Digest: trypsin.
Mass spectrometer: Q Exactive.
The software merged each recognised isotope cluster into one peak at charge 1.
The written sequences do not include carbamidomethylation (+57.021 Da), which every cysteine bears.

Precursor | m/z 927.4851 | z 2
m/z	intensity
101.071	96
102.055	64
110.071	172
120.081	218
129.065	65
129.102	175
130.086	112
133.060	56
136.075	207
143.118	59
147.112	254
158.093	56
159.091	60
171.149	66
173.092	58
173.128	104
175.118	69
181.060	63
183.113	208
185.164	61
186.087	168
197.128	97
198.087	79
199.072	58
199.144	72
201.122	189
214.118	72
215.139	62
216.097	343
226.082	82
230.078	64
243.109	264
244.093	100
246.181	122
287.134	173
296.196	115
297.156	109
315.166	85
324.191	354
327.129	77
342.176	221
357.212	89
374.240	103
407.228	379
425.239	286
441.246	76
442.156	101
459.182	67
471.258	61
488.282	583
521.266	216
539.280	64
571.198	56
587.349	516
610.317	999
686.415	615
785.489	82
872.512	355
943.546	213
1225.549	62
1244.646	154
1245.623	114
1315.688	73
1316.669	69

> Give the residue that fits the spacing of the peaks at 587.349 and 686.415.
The observed gap, 99.066, agrees with the residue mass of valine (V), 99.068.

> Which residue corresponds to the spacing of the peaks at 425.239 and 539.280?
The separation is 114.041, consistent with asparagine (N) at residue mass 114.043.

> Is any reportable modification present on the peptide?
Yes; cyclisation to pyroglutamate on the N-terminus.

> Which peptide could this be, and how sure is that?
1. (-17.03)-QIVTNAGDEASVVVNQVK: 0.99

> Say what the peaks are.
147.11 y(1) +K, 246.18 y(2) +V, 374.24 y(3) +Q, 488.28 y(4) +N, 587.35 y(5) +V, 686.42 y(6) +V, 785.49 y(7) +V, 872.51 y(8) +S, 943.55 y(9) +A, 1244.65 y(12) +GDE, 1315.69 y(13) +A, 324.19 b(3) +(-17.03)-QIV, 425.24 b(4) +T, 539.28 b(5) +N, 610.32 b(6) +A, 129.10 y(1)-H2O, 130.09 y(1)-NH3, 357.21 y(3)-NH3, 471.26 y(4)-NH3, 407.23 b(4)-H2O, 521.27 b(5)-H2O, 197.13 a(2), 296.20 a(3), 129.07 internal AG, 158.09 internal NA-CO, 171.15 internal VV-CO, 173.13 internal VT-CO, 183.11 internal VT-H2O, 186.09 internal NA, 198.09 internal TN-H2O, 199.14 internal VV, 201.12 internal VT, 214.12 internal VN, 216.10 internal TN, 243.11 internal NQ, 244.09 internal AGD, 287.13 internal TNA, 297.16 internal VTN-H2O, 315.17 internal VTN, 342.18 internal VNQ, 441.25 internal VVNQ, 101.07 Imm-Q, 102.06 Imm-E

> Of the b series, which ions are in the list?
b3, b4, b5 and b6.

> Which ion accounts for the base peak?
Peak m/z 610.317 -> b(6): the first 6 residues (QIVTNA), charge 1+.

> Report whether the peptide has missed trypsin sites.
None present.

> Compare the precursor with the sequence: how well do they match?
The calculated m/z is 927.4838, so the error is +1.4 ppm.